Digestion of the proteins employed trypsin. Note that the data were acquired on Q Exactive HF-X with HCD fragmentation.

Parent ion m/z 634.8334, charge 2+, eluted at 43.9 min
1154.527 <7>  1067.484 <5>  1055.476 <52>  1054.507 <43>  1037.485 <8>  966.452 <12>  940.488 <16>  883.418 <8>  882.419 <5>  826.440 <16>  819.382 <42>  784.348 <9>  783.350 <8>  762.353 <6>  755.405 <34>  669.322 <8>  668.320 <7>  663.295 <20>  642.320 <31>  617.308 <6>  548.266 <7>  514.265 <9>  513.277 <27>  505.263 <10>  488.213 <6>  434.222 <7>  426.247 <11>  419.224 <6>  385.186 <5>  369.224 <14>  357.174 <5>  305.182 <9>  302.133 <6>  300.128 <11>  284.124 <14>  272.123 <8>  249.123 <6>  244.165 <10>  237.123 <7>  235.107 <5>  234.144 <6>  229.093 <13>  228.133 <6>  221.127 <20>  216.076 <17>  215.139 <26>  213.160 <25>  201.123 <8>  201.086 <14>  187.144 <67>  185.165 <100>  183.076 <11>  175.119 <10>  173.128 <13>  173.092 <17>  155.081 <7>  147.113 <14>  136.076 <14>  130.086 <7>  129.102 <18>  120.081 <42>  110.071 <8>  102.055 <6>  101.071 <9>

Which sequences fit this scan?
TLNNALESGPPR
Probability correct: 99%

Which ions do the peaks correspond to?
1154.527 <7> [?]  1067.484 <5> [?]  1055.476 <52> [?]  1054.507 <43> [?]  1037.485 <8> [y10-NH3]  966.452 <12> [?]  940.488 <16> [y9]  883.418 <8> [b9-NH3]  882.419 <5> [b9-H2O]  826.440 <16> [y8]  819.382 <42> [?]  784.348 <9> [?]  783.350 <8> [?]  762.353 <6> [?]  755.405 <34> [y7]  669.322 <8> [?]  668.320 <7> [?]  663.295 <20> [?]  642.320 <31> [y6]  617.308 <6> [?]  548.266 <7> [?]  514.265 <9> [b5]  513.277 <27> [y5]  505.263 <10> [?]  488.213 <6> [?]  434.222 <7> [?]  426.247 <11> [y4]  419.224 <6> [?]  385.186 <5> [?]  369.224 <14> [y3]  357.174 <5> [?]  305.182 <9> [?]  302.133 <6> [?]  300.128 <11> [internal NNA]  284.124 <14> [?]  272.123 <8> [?]  249.123 <6> [?]  244.165 <10> [?]  237.123 <7> [?]  235.107 <5> [?]  234.144 <6> [?]  229.093 <13> [?]  228.133 <6> [?]  221.127 <20> [?]  216.076 <17> [?]  215.139 <26> [b2]  213.160 <25> [?]  201.123 <8> [?]  201.086 <14> [?]  187.144 <67> [a2]  185.165 <100> [?]  183.076 <11> [?]  175.119 <10> [y1]  173.128 <13> [?]  173.092 <17> [?]  155.081 <7> [?]  147.113 <14> [?]  136.076 <14> [?]  130.086 <7> [?]  129.102 <18> [?]  120.081 <42> [?]  110.071 <8> [?]  102.055 <6> [immonium E]  101.071 <9> [?]

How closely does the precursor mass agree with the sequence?
The m/z should be 634.8333 in theory, so the error is +0.1 ppm.

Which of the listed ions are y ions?
y1, y3, y4, y5, y6, y7, y8 and y9.

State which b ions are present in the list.
b2 and b5.

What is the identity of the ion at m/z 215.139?
The signal at m/z 215.139 corresponds to b2, namely the first 2 residues (TL), charge 1+.